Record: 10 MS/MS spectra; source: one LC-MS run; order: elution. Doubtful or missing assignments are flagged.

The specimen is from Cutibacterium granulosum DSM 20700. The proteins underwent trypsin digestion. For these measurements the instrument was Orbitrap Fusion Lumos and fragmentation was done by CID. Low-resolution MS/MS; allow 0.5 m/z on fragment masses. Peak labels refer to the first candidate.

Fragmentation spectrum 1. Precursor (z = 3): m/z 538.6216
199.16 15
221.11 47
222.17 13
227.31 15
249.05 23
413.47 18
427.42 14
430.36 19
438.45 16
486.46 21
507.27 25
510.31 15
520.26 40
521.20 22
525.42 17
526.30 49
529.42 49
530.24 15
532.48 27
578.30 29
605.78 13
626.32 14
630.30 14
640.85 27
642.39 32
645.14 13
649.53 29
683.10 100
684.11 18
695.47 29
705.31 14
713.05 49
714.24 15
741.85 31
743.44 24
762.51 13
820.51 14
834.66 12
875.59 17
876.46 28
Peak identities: 642.39: y5 | 713.05: y14^2 | 741.85: y15^2 +G | 486.46: b11^2 | 525.42: y4-18 | 695.47: y6-18 | 430.36: y3 or b5 | 640.85: b14^2 or y12^2 | 532.48: parent-18^3
Suggested sequence: MGGSPKPGSTAVLPWK picked at isotope +1
Probability: 45%

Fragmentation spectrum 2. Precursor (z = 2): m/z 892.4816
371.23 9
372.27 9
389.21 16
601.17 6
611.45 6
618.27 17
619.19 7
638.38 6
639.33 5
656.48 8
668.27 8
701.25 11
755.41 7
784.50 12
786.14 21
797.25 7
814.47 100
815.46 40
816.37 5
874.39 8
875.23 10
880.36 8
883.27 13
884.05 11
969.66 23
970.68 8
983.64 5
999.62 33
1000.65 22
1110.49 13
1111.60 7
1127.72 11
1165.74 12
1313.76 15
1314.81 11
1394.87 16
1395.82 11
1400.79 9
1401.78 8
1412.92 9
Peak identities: 389.21: y3 +NQK | 618.27: y5 +ND | 814.47: y7 +PV | 999.62: y9 +GK | 1127.72: y10 +Q | 1313.76: y11 +W | 1400.79: y12 +S | 701.25: y12^2 | 786.14: y14^2 +GL | 656.48: b6 | 784.50: b7 +Q | 969.66: b9 +GK | 1165.74: b11 +PV | 1394.87: b13 +ND | 371.23: y3-18 | 638.38: b6-18 | 883.27: parent-18^2 | 619.19: y5 isotope | 815.46: y7 isotope | 970.68: b9 isotope | 1000.65: y9 isotope | 1314.81: y11 isotope | 1395.82: b13 isotope | 1401.78: y12 isotope
Suggested sequence: VLGLSWQGKPVNDNQK picked at isotope +1
Probability: 99%
Mods: none | Share of listed intensity explained: 78%

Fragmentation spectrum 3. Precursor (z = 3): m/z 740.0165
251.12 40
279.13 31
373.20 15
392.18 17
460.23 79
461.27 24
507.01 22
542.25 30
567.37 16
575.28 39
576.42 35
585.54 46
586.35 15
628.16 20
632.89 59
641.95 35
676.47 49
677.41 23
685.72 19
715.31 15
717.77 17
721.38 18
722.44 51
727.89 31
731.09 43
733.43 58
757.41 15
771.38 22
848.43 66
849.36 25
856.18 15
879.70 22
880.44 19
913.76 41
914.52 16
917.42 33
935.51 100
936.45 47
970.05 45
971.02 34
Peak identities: 373.20: y3 +PTR | 460.23: y4 +S | 575.28: y5 +D | 676.47: y6 +T | 733.43: y7 +G | 848.43: y8 +D | 935.51: y9 +S | 731.09: y14^2 | 856.18: y16^2 +LH | 913.76: y17^2 +D | 970.05: y18^2 +I | 279.13: b2 +MF | 392.18: b3 +I | 507.01: b4 +D | 757.41: b6 +LH | 585.54: b10^2 | 641.95: b11^2 +I | 685.72: b12^2 +S | 771.38: b14^2 +DG | 879.70: b16^2 +TD | 715.31: y7-18 | 251.12: a2 | 461.27: y4 isotope | 677.41: y6 isotope | 849.36: y8 isotope | 936.45: y9 isotope
Suggested sequence: MFIDLHTHSSISDGTDSPTR picked at isotope +1
Probability: 99%
Mods: none | Share of listed intensity explained: 71%

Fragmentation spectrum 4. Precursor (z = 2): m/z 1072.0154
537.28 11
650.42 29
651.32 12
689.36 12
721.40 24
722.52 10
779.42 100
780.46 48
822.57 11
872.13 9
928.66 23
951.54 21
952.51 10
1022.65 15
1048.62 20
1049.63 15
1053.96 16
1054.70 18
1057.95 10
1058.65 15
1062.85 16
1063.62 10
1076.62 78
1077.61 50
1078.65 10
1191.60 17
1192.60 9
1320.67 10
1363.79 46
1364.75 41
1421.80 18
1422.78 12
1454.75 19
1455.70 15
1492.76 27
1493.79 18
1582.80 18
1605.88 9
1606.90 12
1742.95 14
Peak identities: 779.42: y6 | 1076.62: y9 +PTV | 1191.60: y10 +D | 1320.67: y11 +E | 1421.80: y12 +T | 1492.76: y13 +A | 1605.88: y14 +L | 1742.95: y15 +H | 872.13: y15^2 | 537.28: b5 | 650.42: b6 +L | 721.40: b7 +A | 822.57: b8 +T | 951.54: b9 +E | 1363.79: b13 | 1058.65: y9-18 | 1048.62: b10-18 | 1062.85: parent-18^2 | 651.32: b6 isotope | 722.52: b7 isotope | 780.46: y6 isotope | 952.51: b9 isotope | 1049.63: b10-18 isotope | 1077.61: y9 isotope | 1192.60: y10 isotope | 1364.75: b13 isotope | 1422.78: y12 isotope | 1493.79: y13 isotope
Suggested sequence: AAAWHLATEDPTVPNETYR picked at isotope +1
Probability: 90%
Mods: none | Share of listed intensity explained: 80%

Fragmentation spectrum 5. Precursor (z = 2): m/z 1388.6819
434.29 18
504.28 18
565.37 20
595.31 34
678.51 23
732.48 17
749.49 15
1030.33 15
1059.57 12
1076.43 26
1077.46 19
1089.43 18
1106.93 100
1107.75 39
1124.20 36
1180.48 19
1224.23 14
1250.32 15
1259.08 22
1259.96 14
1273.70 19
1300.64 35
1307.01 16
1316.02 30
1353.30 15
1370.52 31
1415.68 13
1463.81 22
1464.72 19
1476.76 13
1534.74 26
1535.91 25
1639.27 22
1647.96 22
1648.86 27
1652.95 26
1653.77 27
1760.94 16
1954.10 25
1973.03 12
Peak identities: 595.31: y5 | 732.48: y6 +H | 1076.43: y9 +C(+57.02)IA | 1300.64: y11 +SH | 1463.81: y12 +Y | 1534.74: y13 +A | 1647.96: y14 +I | 1760.94: y15 +I | 1106.93: y20^2 | 1973.03: b18 | 1059.57: y9-17 | 1077.46: y9 isotope | 1464.72: y12 isotope | 1535.91: y13 isotope | 1648.86: y14 isotope
Suggested sequence: EAEAYPGPSLIIAYSHC(+57.02)IAHGYDLK picked at isotope +1
Probability: 90%
Mods: carbamidomethylation on C17 | Share of listed intensity explained: 44%

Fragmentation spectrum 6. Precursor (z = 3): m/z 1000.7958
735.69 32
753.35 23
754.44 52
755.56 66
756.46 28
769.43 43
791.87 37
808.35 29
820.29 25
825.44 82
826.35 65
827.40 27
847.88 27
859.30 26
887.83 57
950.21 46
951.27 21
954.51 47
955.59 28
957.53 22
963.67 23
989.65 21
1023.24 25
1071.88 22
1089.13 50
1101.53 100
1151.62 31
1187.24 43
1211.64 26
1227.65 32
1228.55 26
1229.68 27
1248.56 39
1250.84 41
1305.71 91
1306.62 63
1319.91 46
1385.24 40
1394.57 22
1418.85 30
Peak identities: 825.44: y9 | 954.51: y10 +E | 1101.53: y11 +F | 1248.56: y12 +F | 1305.71: y13 +G | 1211.64: y23^2 | 1319.91: y25^2 +DT | 847.88: b15^2 | 950.21: b17^2 +GF | 808.35: y23^3 or y9-17 | 1418.85: y14 or b27-17^2 | 955.59: y10 isotope | 1306.62: y13 isotope
Suggested sequence: ITFDTSDDEHHGILLGFFEGGEASGYGK picked at isotope +1
Probability: 90%
Mods: none | Share of listed intensity explained: 41%

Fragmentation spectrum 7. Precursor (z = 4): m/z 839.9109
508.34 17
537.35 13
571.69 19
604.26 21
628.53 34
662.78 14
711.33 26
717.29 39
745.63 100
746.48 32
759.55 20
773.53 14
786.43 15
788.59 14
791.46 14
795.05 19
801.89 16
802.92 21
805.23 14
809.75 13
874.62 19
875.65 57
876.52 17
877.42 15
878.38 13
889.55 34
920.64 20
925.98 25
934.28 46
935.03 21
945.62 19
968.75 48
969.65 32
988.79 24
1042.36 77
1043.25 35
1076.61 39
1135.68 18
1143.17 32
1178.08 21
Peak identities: 508.34: y9^2 | 801.89: y14^2 | 875.65: y15^2 +F | 968.75: y17^2 +SV | 1076.61: y29^3 | 537.35: b11^2 | 934.28: b18^2 | 795.05: b16-18^2 | 745.63: b15-18^2 or y13^2 | 1042.36: y18^2 or b20^2
Suggested sequence: AGVPHQINNAASLFSVFLGC(+57.02)EQPVHDYEGAK picked at isotope +1
Probability: 70%
Alternatives: AGVPHQINNAASLFSVFLGC(+57.02)EQ(+0.98)PVHDYEGAK, 10%

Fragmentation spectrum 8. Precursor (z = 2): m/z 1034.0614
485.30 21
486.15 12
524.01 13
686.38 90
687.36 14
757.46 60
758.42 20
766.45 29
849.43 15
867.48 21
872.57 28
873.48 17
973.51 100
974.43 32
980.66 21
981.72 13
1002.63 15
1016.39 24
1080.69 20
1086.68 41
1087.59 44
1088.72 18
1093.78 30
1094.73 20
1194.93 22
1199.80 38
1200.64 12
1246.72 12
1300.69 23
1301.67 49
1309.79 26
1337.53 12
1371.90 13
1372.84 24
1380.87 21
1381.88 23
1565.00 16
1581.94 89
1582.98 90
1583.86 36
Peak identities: 686.38: y6 | 757.46: y7 +A | 872.57: y8 +D | 973.51: y9 +T | 1086.68: y10 +L | 1199.80: y11 +L | 1300.69: y12 +T | 1371.90: y13 +A | 1581.94: y15 +PL | 485.30: b5 | 766.45: b8 +PLA | 867.48: b9 +T | 980.66: b10 +L | 1093.78: b11 +L | 1194.93: b12 +T | 1309.79: b13 +D | 1380.87: b14 +A | 849.43: b9-18 | 687.36: y6 isotope | 758.42: y7 isotope | 873.48: y8 isotope | 974.43: y9 isotope | 981.72: b10 isotope | 1094.73: b11 isotope | 1200.64: y11 isotope | 1381.88: b14 isotope | 1582.98: y15 isotope
Suggested sequence: VVTGQPLATLLTDAPEAVDR picked at isotope +1
Probability: 90%
Mods: none | Share of listed intensity explained: 76%

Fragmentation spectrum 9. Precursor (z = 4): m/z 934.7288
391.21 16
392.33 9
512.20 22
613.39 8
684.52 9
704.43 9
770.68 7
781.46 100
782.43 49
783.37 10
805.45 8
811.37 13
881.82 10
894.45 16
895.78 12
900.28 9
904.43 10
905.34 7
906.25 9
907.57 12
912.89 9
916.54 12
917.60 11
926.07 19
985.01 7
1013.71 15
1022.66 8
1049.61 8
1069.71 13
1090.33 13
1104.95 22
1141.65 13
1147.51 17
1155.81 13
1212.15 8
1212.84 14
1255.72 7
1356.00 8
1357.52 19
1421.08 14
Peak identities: 512.20: y4 | 684.52: y6 +GD | 781.46: y7 +P | 391.21: y7^2 | 894.45: y8 +L | 1022.66: y10 +GA | 811.37: b14^2 | 1069.71: b18^2 | 1155.81: b20^2 +AT | 770.68: b20^3 | 1212.15: b21^2 +L | 1255.72: b22^2 +S | 1421.08: b26^2 | 1104.95: b19^2 or y21-18^2 | 782.43: y7 isotope
Suggested sequence: KAGEPDDLWLRPEIFEQLATLSSDGALPGDHVTR picked at isotope +2
Probability: 90%
Mods: none | Share of listed intensity explained: 53%

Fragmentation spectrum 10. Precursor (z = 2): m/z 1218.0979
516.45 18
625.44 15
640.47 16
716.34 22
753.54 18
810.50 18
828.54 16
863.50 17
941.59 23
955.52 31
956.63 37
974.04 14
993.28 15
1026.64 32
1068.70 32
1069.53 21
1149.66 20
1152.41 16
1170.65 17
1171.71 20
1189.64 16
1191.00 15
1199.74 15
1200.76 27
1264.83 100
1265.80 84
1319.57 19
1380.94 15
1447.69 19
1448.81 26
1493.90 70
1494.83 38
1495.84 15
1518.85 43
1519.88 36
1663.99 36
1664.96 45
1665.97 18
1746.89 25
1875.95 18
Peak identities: 516.45: y4 | 716.34: y6 +SI | 863.50: y7 +F | 1026.64: y8 +Y | 1189.64: y9 +Y | 1447.69: y11 +EE | 1518.85: y12 +A | 1746.89: y14 +DI | 1171.71: y9-18 | 1519.88: y12 isotope
Suggested sequence: VM(+15.99)IAEGADIAEEYYFSILLDR picked at isotope +1
Probability: 90%
Mods: oxidation on M2 | Share of listed intensity explained: 23%